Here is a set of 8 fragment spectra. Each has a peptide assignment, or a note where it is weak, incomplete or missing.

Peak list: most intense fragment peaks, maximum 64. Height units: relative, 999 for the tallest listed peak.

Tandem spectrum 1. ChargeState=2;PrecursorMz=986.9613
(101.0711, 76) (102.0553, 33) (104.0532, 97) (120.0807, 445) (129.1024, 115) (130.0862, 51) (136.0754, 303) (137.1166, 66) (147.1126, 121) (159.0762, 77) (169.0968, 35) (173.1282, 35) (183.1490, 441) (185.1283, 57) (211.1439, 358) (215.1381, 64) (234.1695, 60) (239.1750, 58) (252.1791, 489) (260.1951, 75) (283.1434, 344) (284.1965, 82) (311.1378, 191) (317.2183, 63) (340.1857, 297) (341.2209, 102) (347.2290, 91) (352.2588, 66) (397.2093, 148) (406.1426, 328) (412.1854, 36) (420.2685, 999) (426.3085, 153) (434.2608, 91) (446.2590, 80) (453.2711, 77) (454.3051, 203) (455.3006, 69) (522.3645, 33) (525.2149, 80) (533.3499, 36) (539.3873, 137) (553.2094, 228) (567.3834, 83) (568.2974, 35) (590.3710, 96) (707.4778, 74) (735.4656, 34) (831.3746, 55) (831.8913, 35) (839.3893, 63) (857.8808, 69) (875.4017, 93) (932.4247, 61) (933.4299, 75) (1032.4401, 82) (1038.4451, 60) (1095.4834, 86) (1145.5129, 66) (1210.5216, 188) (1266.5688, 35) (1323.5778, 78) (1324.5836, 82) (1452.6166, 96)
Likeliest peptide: FYPLEIDYGQDE[+57.0215]EAVK
Probability correct: 0.40
Other contenders: FYPLEIDYGQD[+57.0215]EEAVK - 0.30
Fragment ions, taking the likeliest candidate: 101.0711 is imm(Q); 102.0553 is imm(E); 120.0807 is imm(F); 129.1024 is y1-H2O; 130.0862 is y1-NH3; 136.0754 is imm(Y); 147.1126 is y1; 283.1434 is a2; 311.1378 is b2; 317.2183 is y3; 340.1857 is internal PLE; 446.2590 is y4; 453.2711 is internal PLEI; 568.2974 is internal PLEID; 831.8913 is y14 2+; 875.4017 is y7; 932.4247 is y8; 1095.4834 is y9; 1210.5216 is y10; 1323.5778 is b11-H2O; 1324.5836 is b11-NH3

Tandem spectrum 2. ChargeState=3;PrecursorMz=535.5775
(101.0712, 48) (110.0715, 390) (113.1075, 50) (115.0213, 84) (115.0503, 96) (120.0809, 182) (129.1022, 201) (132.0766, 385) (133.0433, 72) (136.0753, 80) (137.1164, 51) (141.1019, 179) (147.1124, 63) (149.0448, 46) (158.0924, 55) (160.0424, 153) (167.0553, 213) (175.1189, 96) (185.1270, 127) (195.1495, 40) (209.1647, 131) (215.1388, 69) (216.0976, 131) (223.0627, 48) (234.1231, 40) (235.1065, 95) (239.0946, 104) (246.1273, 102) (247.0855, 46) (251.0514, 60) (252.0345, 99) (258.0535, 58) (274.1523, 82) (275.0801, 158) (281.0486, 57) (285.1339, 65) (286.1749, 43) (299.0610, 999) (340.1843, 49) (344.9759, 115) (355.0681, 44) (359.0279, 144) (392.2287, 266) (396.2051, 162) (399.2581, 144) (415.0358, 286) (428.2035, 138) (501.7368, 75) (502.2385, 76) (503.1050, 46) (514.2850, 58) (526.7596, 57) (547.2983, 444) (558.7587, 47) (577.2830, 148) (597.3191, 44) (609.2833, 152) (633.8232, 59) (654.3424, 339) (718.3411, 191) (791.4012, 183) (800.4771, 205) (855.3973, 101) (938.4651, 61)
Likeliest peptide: NC[+57.0215]LTNFHGM[+15.9949]DLTR[+10.0083]
Probability correct: 0.99
Other contenders: none in contention
Elemental formula: C59[13C]6H103N17[15N]4O22S2; Calculated mass: 1603.7111 Da; Explained intensity: 35%; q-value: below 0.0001; Protein's organism: Homo sapiens; Stretches of unproven order: N1-C2, G8-M9
Fragment ions: 110.0715 is imm(H); 120.0809 is imm(F); 133.0433 is imm(C(cam)); 185.1270 is y1; 247.0855 is a2; 258.0535 is b2-NH3; 275.0801 is b2; 286.1749 is y2; 396.2051 is y7-CH4SO 2+; 399.2581 is y3; 428.2035 is y7 2+; 501.7368 is y8 2+; 502.2385 is y8 2+ isotope; 514.2850 is y4; 526.7596 is y9-CH4SO 2+; 558.7587 is y9 2+; 577.2830 is y10-CH4SO 2+; 597.3191 is y5-CH4SO; 609.2833 is y10 2+; 654.3424 is y6-CH4SO; 718.3411 is y6; 791.4012 is y7-CH4SO; 855.3973 is y7; 938.4651 is y8-CH4SO

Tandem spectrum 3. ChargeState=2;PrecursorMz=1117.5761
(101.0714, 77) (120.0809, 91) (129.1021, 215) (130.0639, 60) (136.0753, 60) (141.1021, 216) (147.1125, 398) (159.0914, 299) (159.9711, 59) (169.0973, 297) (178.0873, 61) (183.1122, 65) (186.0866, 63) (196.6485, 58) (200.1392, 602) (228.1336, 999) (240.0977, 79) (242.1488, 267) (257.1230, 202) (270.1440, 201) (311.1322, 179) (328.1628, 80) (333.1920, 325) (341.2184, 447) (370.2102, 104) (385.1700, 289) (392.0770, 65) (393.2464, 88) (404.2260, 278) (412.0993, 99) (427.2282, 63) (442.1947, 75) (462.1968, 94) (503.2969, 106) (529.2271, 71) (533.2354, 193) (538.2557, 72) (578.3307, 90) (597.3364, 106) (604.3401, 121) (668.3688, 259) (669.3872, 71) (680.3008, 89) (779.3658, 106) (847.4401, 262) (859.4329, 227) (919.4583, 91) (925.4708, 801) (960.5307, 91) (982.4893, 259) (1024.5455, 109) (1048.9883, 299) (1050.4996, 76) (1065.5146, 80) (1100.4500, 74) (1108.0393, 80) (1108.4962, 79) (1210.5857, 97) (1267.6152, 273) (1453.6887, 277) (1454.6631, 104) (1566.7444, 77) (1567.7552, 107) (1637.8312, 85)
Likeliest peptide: NIIQQAIDAGE[+57.0215]VPSYNAFVK
Probability correct: 0.70
Other contenders: none in contention
Fragment ions: 101.0714 is imm(Q); 120.0809 is imm(F); 129.1021 is y1-H2O; 136.0753 is imm(Y); 147.1125 is y1; 186.0866 is internal NA; 200.1392 is a2; 228.1336 is b2; 242.1488 is internal IQ; 257.1230 is internal QQ; 328.1628 is internal QQA; 341.2184 is b3; 370.2102 is internal IQQ; 393.2464 is y3; 462.1968 is internal PSYN; 533.2354 is internal PSYNA; 578.3307 is y5; 597.3364 is b5; 668.3688 is b6; 680.3008 is internal PSYNAF; 925.4708 is y8; 1024.5455 is b10; 1210.5857 is b11; 1267.6152 is y11; 1453.6887 is y13; 1637.8312 is y15

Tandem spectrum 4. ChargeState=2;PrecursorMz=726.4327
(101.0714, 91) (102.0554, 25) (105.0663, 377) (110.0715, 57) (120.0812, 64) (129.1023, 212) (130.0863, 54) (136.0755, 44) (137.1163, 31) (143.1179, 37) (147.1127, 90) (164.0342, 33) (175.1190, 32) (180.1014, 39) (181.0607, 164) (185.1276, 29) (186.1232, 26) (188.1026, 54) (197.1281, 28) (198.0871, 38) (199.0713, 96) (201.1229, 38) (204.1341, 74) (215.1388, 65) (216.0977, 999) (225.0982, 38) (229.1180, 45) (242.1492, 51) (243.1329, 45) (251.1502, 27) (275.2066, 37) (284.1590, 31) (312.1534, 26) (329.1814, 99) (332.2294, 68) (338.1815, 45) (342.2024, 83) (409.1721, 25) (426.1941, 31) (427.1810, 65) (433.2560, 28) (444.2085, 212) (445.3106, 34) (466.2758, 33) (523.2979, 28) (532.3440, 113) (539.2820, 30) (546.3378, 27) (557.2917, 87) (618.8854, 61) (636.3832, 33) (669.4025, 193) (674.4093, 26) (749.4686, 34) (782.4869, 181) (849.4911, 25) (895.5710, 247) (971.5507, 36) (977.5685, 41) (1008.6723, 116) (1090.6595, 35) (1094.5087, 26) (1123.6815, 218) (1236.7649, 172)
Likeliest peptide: SQLDIIIHSLK[+57.0215]K
Probability correct: 0.75
Other contenders: none in contention
Fragment ions: 101.0714 is imm(Q); 110.0715 is imm(H); 129.1023 is y1-H2O; 130.0863 is y1-NH3; 147.1127 is y1; 188.1026 is a2; 198.0871 is b2-H2O; 199.0713 is b2-NH3; 201.1229 is internal SL; 216.0977 is b2; 225.0982 is internal HS; 229.1180 is internal LD; 242.1492 is internal QL; 251.1502 is internal IH; 312.1534 is b3-NH3; 329.1814 is b3; 332.2294 is y2; 338.1815 is internal IHS; 342.2024 is internal LDI; 426.1941 is b4-H2O; 427.1810 is b4-NH3; 444.2085 is b4; 445.3106 is y3; 523.2979 is internal HSLK[+57.0215]; 532.3440 is y4; 539.2820 is b5-H2O; 557.2917 is b5; 618.8854 is y10 2+; 669.4025 is y5; 782.4869 is y6; 895.5710 is y7; 1123.6815 is y9; 1236.7649 is y10

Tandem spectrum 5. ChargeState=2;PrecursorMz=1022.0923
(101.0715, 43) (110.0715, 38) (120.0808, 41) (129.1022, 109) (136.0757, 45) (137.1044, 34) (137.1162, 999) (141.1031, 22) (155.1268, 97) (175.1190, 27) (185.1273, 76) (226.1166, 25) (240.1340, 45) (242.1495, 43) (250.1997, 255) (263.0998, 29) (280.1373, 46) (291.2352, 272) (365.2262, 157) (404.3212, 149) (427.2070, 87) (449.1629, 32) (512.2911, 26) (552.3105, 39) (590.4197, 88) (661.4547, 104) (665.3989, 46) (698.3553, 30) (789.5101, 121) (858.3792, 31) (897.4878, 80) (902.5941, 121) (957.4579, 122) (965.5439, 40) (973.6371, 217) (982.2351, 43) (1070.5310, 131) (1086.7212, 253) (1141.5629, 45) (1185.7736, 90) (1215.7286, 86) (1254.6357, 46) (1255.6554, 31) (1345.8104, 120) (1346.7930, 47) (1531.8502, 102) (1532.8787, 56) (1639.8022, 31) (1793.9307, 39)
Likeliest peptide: LK[+8.0142]DFGEC[+57.0215]VIALQASVIK[+8.0142]K[+8.0142]
Probability correct: 0.99
Other contenders: none in contention
Elemental formula: C73[13C]18H155N17[15N]6O26S; Calculated mass: 2042.1660 Da; Explained intensity: 78%; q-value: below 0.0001; Protein's organism: Homo sapiens; Stretches of unproven order: G5-E6, S14-V15
Fragment ions: 101.0715 is imm(Q); 120.0808 is imm(F); 137.1162 is y1-H2O; 155.1268 is y1; 185.1273 is internal IA; 242.1495 is internal LQ; 250.1997 is b2; 263.0998 is internal DF; 291.2352 is y2; 365.2262 is b3; 404.3212 is y3; 449.1629 is internal DFGE; 512.2911 is b4; 590.4197 is y5; 661.4547 is y6; 698.3553 is b6; 789.5101 is y7; 858.3792 is b7; 897.4878 is y16 2+; 902.5941 is y8; 957.4579 is b8; 965.5439 is y17 2+; 973.6371 is y9; 1070.5310 is b9; 1086.7212 is y10; 1141.5629 is b10; 1185.7736 is y11; 1345.8104 is y12

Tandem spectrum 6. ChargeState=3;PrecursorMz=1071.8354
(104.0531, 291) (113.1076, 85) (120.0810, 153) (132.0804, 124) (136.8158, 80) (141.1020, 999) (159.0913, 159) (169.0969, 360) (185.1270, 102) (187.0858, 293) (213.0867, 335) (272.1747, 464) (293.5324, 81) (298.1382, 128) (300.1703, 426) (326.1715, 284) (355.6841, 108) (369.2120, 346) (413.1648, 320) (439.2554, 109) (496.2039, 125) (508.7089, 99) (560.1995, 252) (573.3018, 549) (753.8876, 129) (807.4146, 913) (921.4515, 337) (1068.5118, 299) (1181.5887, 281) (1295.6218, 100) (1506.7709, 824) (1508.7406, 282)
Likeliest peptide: LWPAEDM[+15.9949]PFTESGMVPDILFNPHGFPSR[+10.0083]
Probability correct: 0.50
Other contenders: LWPAEDMPFTESGM[+15.9949]VPDILFNPHGFPSR[+10.0083] - 0.35
Protein's organism: Homo sapiens
Fragment ions, taking the likeliest candidate: 104.0531 is imm(M); 120.0810 is imm(F); 141.1020 is internal PA-CO; 159.0913 is imm(W); 169.0969 is internal PA; 185.1270 is y1; 213.0867 is internal PD; 272.1747 is a2; 298.1382 is internal PAE; 300.1703 is b2; 326.1715 is internal PDI; 355.6841 is y6 2+; 369.2120 is y3; 413.1648 is internal PAED; 439.2554 is internal PDIL; 560.1995 is internal PAEDM[+15.9949]; 573.3018 is y5; 753.8876 is y13 2+; 807.4146 is y7; 921.4515 is y8; 1506.7709 is y13

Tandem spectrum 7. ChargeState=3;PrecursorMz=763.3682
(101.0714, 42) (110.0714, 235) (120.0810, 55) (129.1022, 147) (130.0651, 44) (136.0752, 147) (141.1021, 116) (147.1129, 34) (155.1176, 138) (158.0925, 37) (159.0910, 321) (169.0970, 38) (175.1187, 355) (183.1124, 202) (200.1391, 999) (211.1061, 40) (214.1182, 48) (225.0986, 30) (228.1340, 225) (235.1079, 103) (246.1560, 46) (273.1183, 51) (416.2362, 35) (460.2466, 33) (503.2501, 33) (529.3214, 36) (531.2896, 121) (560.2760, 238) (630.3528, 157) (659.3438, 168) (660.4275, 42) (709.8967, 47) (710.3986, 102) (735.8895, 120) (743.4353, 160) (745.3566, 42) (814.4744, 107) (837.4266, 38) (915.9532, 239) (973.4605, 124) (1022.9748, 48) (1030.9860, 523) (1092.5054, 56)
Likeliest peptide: NIDDGTSDRPYSH[+15.9949]ALVAGIDR
Probability correct: 0.40
Other contenders: NIDDGTSDRP[+15.9949]YSHALVAGIDR - 0.30
Fragment ions, taking the likeliest candidate: 110.0714 is imm(H); 136.0752 is imm(Y); 158.0925 is y1-NH3; 175.1187 is y1; 200.1391 is a2; 211.1061 is b2-NH3; 225.0986 is internal H[+15.9949]A; 228.1340 is b2; 273.1183 is y2-NH3; 460.2466 is y4; 531.2896 is y5; 630.3528 is y6; 735.8895 is y13 2+; 743.4353 is y7; 814.4744 is y8; 915.9532 is y17 2+; 973.4605 is y18 2+; 1030.9860 is y19 2+

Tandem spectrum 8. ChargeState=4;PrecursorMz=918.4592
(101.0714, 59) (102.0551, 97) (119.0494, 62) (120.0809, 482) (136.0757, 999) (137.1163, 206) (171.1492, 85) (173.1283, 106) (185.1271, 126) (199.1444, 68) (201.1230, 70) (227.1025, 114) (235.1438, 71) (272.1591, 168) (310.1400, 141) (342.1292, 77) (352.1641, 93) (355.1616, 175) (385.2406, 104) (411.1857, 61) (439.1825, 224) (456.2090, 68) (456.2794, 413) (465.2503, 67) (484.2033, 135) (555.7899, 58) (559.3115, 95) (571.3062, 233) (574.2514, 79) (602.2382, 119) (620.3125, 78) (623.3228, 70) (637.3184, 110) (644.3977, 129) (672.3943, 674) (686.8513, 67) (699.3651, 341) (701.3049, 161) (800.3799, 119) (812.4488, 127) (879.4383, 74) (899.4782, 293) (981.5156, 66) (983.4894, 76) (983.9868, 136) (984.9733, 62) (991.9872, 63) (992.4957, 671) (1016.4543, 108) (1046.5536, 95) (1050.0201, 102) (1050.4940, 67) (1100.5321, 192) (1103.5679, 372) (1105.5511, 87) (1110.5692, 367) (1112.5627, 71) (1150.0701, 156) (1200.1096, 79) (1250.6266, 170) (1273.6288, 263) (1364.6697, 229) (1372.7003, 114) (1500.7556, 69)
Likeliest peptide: K[+8.0142]AGFFLPPDEYVVTDPEQEK[+8.0142]NFGFSLQDALSR[+10.0083]
Probability correct: 0.99
Other contenders: none in contention
Elemental formula: C149[13C]18H246N32[15N]8O52; Calculated mass: 3669.8201 Da; Explained intensity: 85%; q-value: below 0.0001; Protein's organism: Homo sapiens; Stretches of unproven order: K1-F5, P7-D9, P16-E17, Q18-K20
Fragment ions: 101.0714 is imm(Q); 102.0551 is imm(E); 120.0809 is imm(F); 136.0757 is imm(Y); 171.1492 is internal VV-CO; 173.1283 is internal VT-CO; 185.1271 is y1; 199.1444 is internal VV; 201.1230 is internal VT; 227.1025 is internal PE; 272.1591 is y2; 310.1400 is internal PPD; 342.1292 is internal PDE; 352.1641 is internal GFF; 355.1616 is internal PEQ; 385.2406 is y3; 439.1825 is internal PPDE; 456.2794 is y4; 465.2503 is internal GFFL; 484.2033 is internal PEQE; 555.7899 is b10 2+; 559.3115 is b5; 571.3062 is y5; 620.3125 is internal PEQEK[+8.0142]; 637.3184 is b11 2+; 644.3977 is a6; 672.3943 is b6; 686.8513 is b12 2+; 699.3651 is y6; 812.4488 is y7; 879.4383 is y15 2+; 899.4782 is y8; 981.5156 is b9; 983.4894 is y17-H2O 2+; 983.9868 is y17-NH3 2+; 992.4957 is y17 2+; 1046.5536 is y9; 1050.0201 is y18 2+; 1100.5321 is y19 2+; 1103.5679 is y10; 1110.5692 is b10; 1150.0701 is y20 2+; 1250.6266 is y11; 1273.6288 is b11; 1364.6697 is y12; 1372.7003 is b12

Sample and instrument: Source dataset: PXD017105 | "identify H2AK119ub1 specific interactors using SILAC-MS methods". The biological material was derived from Homo sapiens. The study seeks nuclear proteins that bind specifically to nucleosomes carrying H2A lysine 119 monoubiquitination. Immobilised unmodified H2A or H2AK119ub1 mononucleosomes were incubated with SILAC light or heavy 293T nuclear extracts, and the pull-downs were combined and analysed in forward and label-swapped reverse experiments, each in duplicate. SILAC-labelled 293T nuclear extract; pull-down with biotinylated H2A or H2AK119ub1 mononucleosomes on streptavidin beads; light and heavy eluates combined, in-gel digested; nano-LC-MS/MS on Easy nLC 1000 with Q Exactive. The enzyme used for digestion was trypsin. Instrument: Q Exactive (fragmentation by HCD).